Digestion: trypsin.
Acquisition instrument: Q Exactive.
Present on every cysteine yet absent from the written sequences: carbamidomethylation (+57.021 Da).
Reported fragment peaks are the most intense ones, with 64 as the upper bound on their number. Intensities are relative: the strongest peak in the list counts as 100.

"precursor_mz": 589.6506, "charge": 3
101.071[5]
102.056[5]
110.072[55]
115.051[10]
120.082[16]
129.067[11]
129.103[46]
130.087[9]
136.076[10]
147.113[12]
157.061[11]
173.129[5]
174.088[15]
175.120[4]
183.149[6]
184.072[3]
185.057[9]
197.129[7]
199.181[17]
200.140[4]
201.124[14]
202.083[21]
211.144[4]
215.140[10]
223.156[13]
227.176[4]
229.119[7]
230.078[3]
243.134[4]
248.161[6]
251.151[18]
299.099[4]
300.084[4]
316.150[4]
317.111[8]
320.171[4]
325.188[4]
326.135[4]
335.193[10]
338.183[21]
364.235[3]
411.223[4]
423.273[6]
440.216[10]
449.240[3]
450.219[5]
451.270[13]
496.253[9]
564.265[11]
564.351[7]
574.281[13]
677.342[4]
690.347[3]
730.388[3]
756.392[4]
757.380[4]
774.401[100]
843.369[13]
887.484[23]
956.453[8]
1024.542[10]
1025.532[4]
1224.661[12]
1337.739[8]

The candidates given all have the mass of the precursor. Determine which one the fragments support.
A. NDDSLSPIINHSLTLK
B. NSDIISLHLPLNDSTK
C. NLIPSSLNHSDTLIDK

It is B, NSDIISLHLPLNDSTK. Tally of matched b and y ions: 2 for A, 13 for B and 1 for C.

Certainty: 99%
Marked peaks: [(147.113, "y1"), (248.161, "y2"), (335.193, "y3"), (450.219, "y4"), (564.265, "y5"), (677.342, "y6"), (774.401, "y7"), (887.484, "y8"), (1024.542, "y9"), (1224.661, "y11"), (1337.739, "y12"), (202.083, "b2"), (317.111, "b3"), (129.103, "y1-H2O"), (130.087, "y1-NH3"), (756.392, "y7-H2O"), (757.380, "y7-NH3"), (184.072, "b2-H2O"), (185.057, "b2-NH3"), (299.099, "b3-H2O"), (300.084, "b3-NH3"), (174.088, "a2"), (173.129, "internal IS-CO"), (183.149, "internal LP-CO"), (199.181, "internal II-CO"), (201.124, "internal IS"), (211.144, "internal LP"), (223.156, "internal LH-CO"), (227.176, "internal II"), (229.119, "internal DI"), (230.078, "internal ND"), (251.151, "internal LH"), (316.150, "internal SDI"), (320.171, "internal SLH-H2O"), (325.188, "internal PLN"), (338.183, "internal SLH"), (364.235, "internal LHL"), (440.216, "internal PLND"), (451.270, "internal ISLH"), (110.072, "imm H")]